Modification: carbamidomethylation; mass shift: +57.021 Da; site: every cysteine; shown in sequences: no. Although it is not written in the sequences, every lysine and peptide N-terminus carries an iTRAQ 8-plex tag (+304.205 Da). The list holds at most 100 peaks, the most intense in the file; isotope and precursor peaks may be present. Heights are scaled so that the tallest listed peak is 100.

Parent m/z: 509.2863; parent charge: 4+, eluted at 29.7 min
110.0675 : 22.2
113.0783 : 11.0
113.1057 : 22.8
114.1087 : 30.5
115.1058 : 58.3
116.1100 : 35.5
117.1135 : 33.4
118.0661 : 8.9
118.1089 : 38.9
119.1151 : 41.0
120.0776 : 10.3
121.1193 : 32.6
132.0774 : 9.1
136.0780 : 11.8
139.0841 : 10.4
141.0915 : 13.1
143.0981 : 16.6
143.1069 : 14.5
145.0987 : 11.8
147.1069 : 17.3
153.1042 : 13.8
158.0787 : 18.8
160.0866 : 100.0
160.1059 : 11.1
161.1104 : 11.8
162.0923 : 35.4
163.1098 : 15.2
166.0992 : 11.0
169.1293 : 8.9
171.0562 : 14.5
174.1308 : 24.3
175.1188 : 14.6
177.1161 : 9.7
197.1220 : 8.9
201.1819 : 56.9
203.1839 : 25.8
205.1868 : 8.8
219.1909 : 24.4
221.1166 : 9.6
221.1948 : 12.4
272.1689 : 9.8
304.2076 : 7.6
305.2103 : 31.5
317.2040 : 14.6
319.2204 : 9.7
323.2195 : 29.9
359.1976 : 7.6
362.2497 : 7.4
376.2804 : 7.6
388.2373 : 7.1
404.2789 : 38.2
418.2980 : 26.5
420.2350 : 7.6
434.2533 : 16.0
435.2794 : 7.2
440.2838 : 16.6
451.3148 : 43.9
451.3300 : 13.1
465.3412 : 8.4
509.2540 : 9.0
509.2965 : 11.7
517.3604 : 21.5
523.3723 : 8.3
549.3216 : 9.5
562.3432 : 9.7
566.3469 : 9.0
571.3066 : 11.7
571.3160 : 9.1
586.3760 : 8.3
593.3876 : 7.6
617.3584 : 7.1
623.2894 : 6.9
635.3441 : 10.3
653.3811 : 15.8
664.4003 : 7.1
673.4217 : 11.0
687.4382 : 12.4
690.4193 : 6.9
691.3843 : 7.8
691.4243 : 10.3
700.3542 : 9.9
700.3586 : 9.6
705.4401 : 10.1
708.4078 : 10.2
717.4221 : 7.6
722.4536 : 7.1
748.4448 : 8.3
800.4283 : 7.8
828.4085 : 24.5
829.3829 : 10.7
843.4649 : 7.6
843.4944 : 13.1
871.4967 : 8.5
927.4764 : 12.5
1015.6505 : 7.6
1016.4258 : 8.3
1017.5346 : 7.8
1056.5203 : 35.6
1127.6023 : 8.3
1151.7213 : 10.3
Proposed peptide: EHEQVEVLLSDK
Assignment confidence: firm
Monoisotopic mass: 2033.1254 Da; Precursor error: -4.6 ppm; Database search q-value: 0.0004; Organism: Mus musculus; Order not shown by the fragments: none
Peak assignments:
  451.3148 y(1)
  566.3469 y(2)
  653.3811 y(3)
  440.2838 y(5) 2+
  434.2533 b(1)
  571.3160 b(2)
  700.3586 b(3)
  828.4085 b(4)
  927.4764 b(5)
  1056.5203 b(6)
  691.3843 b(9) 2+
  549.3216 y(2)-NH3
  748.4448 y(4)-H2O
  305.2103 whole tag
  113.1057 tag reporter
  114.1087 tag reporter
  115.1058 tag reporter
  116.1100 tag reporter
  117.1135 tag reporter
  118.1089 tag reporter
  119.1151 tag reporter
  121.1193 tag reporter

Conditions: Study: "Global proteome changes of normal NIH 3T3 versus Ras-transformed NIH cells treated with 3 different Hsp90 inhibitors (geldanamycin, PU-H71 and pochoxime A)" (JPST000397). The sample is from Mus musculus. Conditions of this sample: material: cultured fibroblast cells; time: 24 h treatment; medium: DMEM with 10% fetal bovine serum; mixed in run: normal NIH-3T3 and Ras-transformed NIH-3T3 cells treated with vehicle (DMSO), geldanamycin, PU-H71 or pochoxime A. Protease for the digest: trypsin. Instrument for these spectra: TripleTOF 5600.